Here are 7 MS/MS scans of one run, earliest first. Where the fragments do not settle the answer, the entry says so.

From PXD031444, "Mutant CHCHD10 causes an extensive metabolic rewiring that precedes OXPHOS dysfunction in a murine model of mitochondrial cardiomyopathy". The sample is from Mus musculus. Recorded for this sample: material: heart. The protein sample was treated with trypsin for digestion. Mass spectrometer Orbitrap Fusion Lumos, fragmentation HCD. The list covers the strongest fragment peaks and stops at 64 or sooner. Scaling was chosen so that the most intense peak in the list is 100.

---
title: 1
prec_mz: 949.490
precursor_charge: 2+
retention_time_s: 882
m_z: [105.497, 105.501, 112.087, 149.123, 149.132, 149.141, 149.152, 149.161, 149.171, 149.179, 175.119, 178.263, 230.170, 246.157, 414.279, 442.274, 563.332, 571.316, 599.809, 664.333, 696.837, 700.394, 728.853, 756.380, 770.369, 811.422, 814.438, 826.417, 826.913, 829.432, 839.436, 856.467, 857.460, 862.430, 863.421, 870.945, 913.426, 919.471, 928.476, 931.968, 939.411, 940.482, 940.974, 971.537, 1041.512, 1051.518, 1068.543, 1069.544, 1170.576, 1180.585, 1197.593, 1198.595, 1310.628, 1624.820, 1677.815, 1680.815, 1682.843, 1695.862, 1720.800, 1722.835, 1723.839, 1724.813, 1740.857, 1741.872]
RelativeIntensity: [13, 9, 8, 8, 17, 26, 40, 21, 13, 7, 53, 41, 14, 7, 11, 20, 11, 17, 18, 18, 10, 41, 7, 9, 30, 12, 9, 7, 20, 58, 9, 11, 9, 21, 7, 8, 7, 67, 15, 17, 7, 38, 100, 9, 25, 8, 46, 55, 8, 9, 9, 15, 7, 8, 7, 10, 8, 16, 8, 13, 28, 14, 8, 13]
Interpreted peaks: imm. R-NH3 at 112.087 | y1 at 175.119 | y2 at 246.157 | a1 at 414.279 | b1 at 442.274 | y5 at 563.332 | b2 at 571.316 | y6 at 700.394 | y7-H2O at 811.422 | b11²⁺ at 826.417 | b11²⁺ M+1 at 826.913 | y7 at 829.432 | b4-NH3 at 839.436 | b4 at 856.467 | p-NH3²⁺ at 940.482 | y9 at 1041.512 | b6-NH3 at 1051.518 | b6 at 1068.543 | b6 M+1 at 1069.544 | y10-NH3 at 1180.585 | b7 at 1197.593 | b7 M+1 at 1198.595 | b12 at 1722.835 | b12 M+1 at 1723.839
Candidate peptides:
* (tmtpro)-HEERPDEHGFIAR at M+1, 99%

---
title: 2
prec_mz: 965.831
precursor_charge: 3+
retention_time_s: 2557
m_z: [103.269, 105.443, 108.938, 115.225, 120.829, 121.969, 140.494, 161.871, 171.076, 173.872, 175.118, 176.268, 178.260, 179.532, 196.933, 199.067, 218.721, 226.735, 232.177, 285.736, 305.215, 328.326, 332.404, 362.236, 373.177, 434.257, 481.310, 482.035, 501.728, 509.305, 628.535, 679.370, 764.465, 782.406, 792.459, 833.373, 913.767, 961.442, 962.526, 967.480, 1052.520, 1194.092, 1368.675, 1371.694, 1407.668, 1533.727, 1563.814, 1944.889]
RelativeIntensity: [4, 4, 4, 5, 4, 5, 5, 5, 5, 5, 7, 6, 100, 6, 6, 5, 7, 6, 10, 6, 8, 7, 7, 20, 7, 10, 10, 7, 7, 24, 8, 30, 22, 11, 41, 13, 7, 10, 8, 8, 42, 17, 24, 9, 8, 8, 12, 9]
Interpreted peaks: internal P(ox)G at 171.076 | y1 at 175.118 | intact tag at 305.215 | b1 at 362.236 | a2 at 481.310 | b2 at 509.305 | b4 at 679.370 | a5 at 764.465 | y13²⁺ at 782.406 | b5 at 792.459 | y9 at 833.373 | y10 at 961.442 | b7 at 962.526 | y17²⁺ at 967.480 | y19²⁺ at 1052.520 | y22²⁺ at 1194.092 | y13 at 1563.814
Candidate peptides:
* (tmtpro)-GFP(ox)GLP(ox)GPSGEP(ox)GK(tmtpro)QGPSGSSGER, 40%

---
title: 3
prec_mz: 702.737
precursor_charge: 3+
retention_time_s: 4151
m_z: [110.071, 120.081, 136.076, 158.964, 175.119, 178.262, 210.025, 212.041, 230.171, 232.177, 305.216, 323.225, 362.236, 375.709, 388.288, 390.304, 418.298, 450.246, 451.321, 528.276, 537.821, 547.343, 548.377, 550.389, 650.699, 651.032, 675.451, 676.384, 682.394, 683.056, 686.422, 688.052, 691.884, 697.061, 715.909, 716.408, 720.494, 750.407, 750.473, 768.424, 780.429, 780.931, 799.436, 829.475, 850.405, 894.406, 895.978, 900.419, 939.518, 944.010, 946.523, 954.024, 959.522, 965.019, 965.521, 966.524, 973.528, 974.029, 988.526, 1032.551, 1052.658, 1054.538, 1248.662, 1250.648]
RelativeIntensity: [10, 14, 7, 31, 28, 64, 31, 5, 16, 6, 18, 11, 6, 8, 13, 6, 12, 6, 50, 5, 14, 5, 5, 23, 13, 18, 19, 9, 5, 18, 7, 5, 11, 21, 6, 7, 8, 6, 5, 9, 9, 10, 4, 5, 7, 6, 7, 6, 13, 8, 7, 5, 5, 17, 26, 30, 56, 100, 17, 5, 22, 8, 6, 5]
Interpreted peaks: imm. F at 120.081 | y1 at 175.119 | intact tag at 305.216 | a1 at 390.304 | b1 at 418.298 | y4 at 450.246 | b2 at 547.343 | b3 at 676.384 | p-NH3³⁺ at 697.061 | y11²⁺ at 715.909 | y11²⁺ M+1 at 716.408 | y12²⁺ at 780.429 | y12²⁺ M+1 at 780.931 | y7 at 1052.658 | b7 at 1054.538
Candidate peptides:
* (tmtpro)-IEEALGDK(tmtpro)AVFAGR + a sodium ion in place of a proton (+21.982 Da) (site open), 40%

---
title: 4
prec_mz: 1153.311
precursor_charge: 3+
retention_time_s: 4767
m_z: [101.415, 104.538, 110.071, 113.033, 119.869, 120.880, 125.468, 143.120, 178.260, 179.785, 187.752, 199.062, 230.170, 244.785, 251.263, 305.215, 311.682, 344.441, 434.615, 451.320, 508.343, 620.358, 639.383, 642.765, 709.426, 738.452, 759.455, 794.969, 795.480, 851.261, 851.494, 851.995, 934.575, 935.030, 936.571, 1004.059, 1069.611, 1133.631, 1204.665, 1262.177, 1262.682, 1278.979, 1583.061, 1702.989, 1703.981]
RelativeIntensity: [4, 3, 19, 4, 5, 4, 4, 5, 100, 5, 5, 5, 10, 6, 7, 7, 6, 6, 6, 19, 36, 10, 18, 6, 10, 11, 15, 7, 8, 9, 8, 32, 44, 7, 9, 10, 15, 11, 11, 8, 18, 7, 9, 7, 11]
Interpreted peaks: imm. H at 110.071 | intact tag at 305.215 | y3-NH3²⁺ at 311.682 | y1 at 451.320 | y2 at 508.343 | b3 at 620.358 | y3 at 639.383 | y4 at 738.452 | b11²⁺ at 759.455 | b12²⁺ at 794.969 | b13²⁺ at 851.995 | y6 at 934.575 | b15-H2O²⁺ at 935.030 | b16-NH3²⁺ at 1004.059 | b18²⁺ at 1133.631 | b20²⁺ at 1204.665 | b21²⁺ at 1262.177 | b21²⁺ M+1 at 1262.682 | b13 at 1702.989 | b13 M+1 at 1703.981
Candidate peptides:
* (tmtpro)-VTDRN(deam)ITLSLVANPSHLEAADPVVMGK(tmtpro) at M+1, 85%

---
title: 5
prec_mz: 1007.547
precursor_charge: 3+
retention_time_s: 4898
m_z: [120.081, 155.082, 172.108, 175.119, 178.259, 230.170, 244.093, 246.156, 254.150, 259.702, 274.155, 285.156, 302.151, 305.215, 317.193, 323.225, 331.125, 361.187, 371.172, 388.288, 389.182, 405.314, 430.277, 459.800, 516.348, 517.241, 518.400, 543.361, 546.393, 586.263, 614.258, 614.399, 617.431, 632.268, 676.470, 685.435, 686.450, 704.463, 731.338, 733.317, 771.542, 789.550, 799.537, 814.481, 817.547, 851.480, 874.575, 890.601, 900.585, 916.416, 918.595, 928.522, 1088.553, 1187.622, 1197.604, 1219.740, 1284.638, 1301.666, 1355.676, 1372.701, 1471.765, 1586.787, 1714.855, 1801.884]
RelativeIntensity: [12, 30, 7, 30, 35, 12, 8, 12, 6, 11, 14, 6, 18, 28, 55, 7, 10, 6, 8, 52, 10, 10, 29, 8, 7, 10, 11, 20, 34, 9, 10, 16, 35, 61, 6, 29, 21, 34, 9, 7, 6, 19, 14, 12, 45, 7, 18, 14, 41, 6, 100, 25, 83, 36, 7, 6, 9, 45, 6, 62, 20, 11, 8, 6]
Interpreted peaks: imm. F at 120.081 | internal PG at 155.082 | y1 at 175.119 | internal NE at 244.093 | y2 at 246.156 | internal VAN at 285.156 | internal PGF at 302.151 | intact tag at 305.215 | y3 at 317.193 | internal SGAD at 331.125 | internal PGFS at 389.182 | a1 at 405.314 | y4 at 430.277 | b6²⁺ at 459.800 | internal PGFSGA at 517.241 | a2 at 518.400 | y5 at 543.361 | b2 at 546.393 | y6 at 614.399 | b3 at 617.431 | a4 at 676.470 | y7 at 685.435 | b4-H2O at 686.450 | b4 at 704.463 | a5 at 789.550 | b5-H2O at 799.537 | y8 at 814.481 | b5 at 817.547 | b15-H2O²⁺ at 851.480 | a6 at 890.601 | b6-H2O at 900.585 | b6 at 918.595 | y9 at 928.522 | y10 at 1088.553 | y11 at 1187.622 | b9 at 1219.740 | y12-NH3 at 1284.638 | y12 at 1301.666 | y13-NH3 at 1355.676 | y13 at 1372.701 | y14 at 1471.765 | y15 at 1586.787 | y17 at 1714.855 | y18 at 1801.884
Candidate peptides:
* K(tmtpro)LASLTPGFSGADVANVC(cam)NEAALIAAR, 98%

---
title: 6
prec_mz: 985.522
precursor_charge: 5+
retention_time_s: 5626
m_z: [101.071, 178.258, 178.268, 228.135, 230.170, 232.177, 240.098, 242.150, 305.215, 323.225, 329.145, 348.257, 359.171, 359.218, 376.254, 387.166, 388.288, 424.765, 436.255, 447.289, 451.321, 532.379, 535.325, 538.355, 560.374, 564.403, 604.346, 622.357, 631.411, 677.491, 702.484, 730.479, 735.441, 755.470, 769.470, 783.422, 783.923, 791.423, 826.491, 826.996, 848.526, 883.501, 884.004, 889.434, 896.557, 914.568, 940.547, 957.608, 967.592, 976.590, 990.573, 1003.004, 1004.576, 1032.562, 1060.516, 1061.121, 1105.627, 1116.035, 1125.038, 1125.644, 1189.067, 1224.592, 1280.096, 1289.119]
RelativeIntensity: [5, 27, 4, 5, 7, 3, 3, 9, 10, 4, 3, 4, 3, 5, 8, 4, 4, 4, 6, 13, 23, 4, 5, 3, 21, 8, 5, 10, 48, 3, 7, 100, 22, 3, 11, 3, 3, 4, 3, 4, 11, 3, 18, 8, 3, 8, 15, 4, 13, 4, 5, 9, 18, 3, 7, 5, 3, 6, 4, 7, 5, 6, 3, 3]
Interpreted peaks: imm. Q at 101.071 | intact tag at 305.215 | internal QAE at 329.145 | b1 at 436.255 | y1 at 451.321 | b2 at 535.325 | y2 at 564.403 | b3-H2O at 604.346 | b3 at 622.357 | y3 at 677.491 | b4 at 735.441 | b8²⁺ at 769.470 | y10²⁺ at 783.422 | y10²⁺ M+1 at 783.923 | internal EK(tmtpro)ND at 791.423 | b9²⁺ at 826.491 | b9²⁺ M+1 at 826.996 | b5 at 848.526 | b10²⁺ at 884.004 | y12²⁺ at 889.434 | b11²⁺ at 940.547 | b6 at 976.590 | y14²⁺ at 1003.004 | b12²⁺ at 1004.576 | y15²⁺ at 1060.516 | b13²⁺ at 1061.121 | b7 at 1105.627 | y16-NH3²⁺ at 1116.035 | y17²⁺ at 1189.067 | y18²⁺ at 1224.592 | y19-NH3²⁺ at 1280.096
Candidate peptides:
* (tmtpro)-MVSLLQEK(tmtpro)NDLQLQVQAEQDNLN(-nh3)DAEERC(cam)DQLIK(tmtpro), 50%
* (tmtpro)-MVSLLQEK(tmtpro)NDLQLQVQAEQDN(-nh3)LNDAEERC(cam)DQLIK(tmtpro), 15%
The peaks do not settle the modification site.

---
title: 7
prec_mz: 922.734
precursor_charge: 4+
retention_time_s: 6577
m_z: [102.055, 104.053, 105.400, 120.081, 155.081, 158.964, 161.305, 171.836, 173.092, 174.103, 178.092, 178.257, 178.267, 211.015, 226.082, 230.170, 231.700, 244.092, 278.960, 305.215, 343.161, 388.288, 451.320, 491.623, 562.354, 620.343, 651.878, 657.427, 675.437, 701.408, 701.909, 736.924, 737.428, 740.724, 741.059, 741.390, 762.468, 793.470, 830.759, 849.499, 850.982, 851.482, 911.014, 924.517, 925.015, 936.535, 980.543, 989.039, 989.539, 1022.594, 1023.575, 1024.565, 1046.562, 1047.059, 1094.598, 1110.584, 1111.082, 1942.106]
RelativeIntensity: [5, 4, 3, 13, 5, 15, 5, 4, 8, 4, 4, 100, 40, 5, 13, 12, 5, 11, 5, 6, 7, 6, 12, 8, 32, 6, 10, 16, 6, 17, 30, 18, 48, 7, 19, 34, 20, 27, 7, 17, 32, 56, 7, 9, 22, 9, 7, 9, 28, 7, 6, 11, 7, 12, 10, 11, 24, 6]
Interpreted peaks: imm. E at 102.055 | imm. M at 104.053 | imm. F at 120.081 | intact tag at 305.215 | y1 at 451.320 | y2 at 562.354 | b5²⁺ at 651.878 | y3-H2O at 657.427 | y3 at 675.437 | b6²⁺ at 701.408 | b7²⁺ at 736.924 | y4 at 762.468 | b8²⁺ at 793.470 | y5 at 849.499 | b9²⁺ at 850.982 | b9²⁺ M+1 at 851.482 | b10²⁺ at 924.517 | y6 at 936.535 | b11²⁺ at 989.039 | y7 at 1023.575 | y8 at 1094.598 | b13²⁺ at 1110.584 | b13²⁺ M+1 at 1111.082
Candidate peptides:
* (tmtpro)-EK(tmtpro)LC(cam)YVALDFENEMATAASSSSLE(-h2o)K(tmtpro), 90%